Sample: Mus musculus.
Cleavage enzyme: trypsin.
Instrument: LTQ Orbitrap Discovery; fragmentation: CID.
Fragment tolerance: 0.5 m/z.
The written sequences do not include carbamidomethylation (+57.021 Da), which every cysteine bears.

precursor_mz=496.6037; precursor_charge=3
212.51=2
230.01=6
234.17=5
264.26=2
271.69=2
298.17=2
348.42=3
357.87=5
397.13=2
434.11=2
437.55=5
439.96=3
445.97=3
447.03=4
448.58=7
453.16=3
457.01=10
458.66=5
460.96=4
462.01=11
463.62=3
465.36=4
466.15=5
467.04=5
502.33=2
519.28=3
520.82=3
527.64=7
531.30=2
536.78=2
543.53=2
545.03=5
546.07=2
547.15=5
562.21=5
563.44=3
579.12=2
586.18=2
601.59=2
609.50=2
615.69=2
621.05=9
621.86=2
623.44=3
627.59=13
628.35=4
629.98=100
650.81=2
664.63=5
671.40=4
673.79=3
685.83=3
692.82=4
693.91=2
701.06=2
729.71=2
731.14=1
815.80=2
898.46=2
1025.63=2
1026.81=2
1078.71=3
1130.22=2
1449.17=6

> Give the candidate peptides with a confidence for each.
TQWEKPQVKESK (confidence 99%)

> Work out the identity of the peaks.
234.17: y2 +SK
536.78: y9++
629.98: y10++ +W
230.01: b2 +TQ
545.03: b4 +WE
898.46: b7 +KPQ
627.59: b10++ +VKE
671.40: b11++ +S
621.05: y10-H2O++
457.01: y11-H2O+++

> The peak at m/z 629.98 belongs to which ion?
That peak, m/z 629.98, is y10++: the last 10 residues (WEKPQVKESK), charge 2+.